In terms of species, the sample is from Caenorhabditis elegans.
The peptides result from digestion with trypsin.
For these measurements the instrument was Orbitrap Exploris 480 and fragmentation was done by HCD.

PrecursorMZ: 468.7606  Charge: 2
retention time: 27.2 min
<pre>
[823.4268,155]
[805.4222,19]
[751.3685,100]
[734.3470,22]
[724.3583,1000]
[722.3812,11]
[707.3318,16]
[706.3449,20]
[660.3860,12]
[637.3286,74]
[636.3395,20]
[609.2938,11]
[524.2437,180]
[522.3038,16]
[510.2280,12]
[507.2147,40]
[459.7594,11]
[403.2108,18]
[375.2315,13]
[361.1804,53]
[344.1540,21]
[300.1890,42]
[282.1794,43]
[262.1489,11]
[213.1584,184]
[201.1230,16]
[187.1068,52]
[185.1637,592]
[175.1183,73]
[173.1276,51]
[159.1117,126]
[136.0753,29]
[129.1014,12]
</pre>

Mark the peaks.
175.1183 (y1), 361.1804 (y3), 524.2437 (y4), 637.3286 (y5), 724.3583 (y6), 823.4268 (y7), 213.1584 (b2), 300.1890 (b3), 344.1540 (y3-NH3), 507.2147 (y4-NH3), 706.3449 (y6-H2O), 707.3318 (y6-NH3), 805.4222 (y7-H2O), 403.2108 (y7-H2O^2), 282.1794 (b3-H2O), 185.1637 (a2), 159.1117 (internal-VS-CO), 173.1276 (internal-SI-CO), 187.1068 (internal-VS), 201.1230 (internal-SI), 136.0753 (imm. Y)

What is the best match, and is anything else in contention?
  IVSIYGER: confident, 99%

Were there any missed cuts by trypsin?
None present.

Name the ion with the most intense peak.
The ion y6 gives the peak at m/z 724.3583; it corresponds to the last 6 residues (SIYGER), charge 1+.

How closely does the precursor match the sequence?
The mass error is -1.0 ppm, as the calculated m/z is 468.7611.